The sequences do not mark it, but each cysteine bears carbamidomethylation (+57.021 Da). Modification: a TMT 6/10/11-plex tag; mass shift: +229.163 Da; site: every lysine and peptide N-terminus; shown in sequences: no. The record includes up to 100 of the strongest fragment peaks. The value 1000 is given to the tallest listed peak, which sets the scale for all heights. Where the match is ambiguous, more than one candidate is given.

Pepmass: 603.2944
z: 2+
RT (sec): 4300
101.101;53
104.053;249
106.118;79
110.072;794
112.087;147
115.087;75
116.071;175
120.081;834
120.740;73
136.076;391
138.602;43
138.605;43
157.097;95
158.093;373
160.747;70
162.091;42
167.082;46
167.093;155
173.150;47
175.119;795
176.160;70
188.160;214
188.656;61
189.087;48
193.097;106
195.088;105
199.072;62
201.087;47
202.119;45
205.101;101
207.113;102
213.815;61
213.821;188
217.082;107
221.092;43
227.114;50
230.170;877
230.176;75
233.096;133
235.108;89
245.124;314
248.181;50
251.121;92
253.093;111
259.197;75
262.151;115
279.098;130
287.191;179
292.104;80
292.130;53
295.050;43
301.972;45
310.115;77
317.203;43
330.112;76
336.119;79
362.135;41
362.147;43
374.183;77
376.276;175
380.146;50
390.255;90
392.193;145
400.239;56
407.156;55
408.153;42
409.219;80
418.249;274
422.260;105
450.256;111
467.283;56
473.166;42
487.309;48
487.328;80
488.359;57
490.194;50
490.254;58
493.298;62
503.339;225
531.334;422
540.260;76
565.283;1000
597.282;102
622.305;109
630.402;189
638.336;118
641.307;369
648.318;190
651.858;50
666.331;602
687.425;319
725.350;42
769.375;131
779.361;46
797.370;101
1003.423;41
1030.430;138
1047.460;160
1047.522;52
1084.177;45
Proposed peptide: GYDTMFSR
Confidence: 99%
Lower-ranked matches: -
Chemical formula: C50[13C]4H81N12[15N]O16S
Error: -0.6 ppm
Explained intensity: 55%
Measured neutral mass: 1204.574 Da
Interpreted peaks: 175.119 = y1 | 262.151 = y2 | 409.219 = y3 | 540.260 = y4 | 641.307 = y5 | 287.191 = b1 | 450.256 = b2 | 565.283 = b3 | 666.331 = b4 | 797.370 = b5 | 158.093 = y1-NH3 | 245.124 = y2-NH3 | 392.193 = y3-NH3 | 648.318 = b4-H2O | 779.361 = b5-H2O | 259.197 = a1 | 422.260 = a2 | 638.336 = a4 | 769.375 = a5 | 189.087 = int. DT-CO | 199.072 = int. DT-H2O | 205.101 = int. TM-CO | 207.113 = int. FS-CO | 217.082 = int. DT | 233.096 = int. TM | 235.108 = int. FS | 279.098 = int. YD | 362.135 = int. YDT-H2O | 380.146 = int. YDT | 104.053 = immonium M | 112.087 = immonium R-NH3 | 120.081 = immonium F | 136.076 = immonium Y | 230.170 = whole tag

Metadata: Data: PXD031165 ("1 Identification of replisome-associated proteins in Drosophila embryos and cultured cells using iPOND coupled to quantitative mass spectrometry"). The sample was sourced from Drosophila melanogaster. The sample was digested using trypsin. Fragmentation mode: HCD.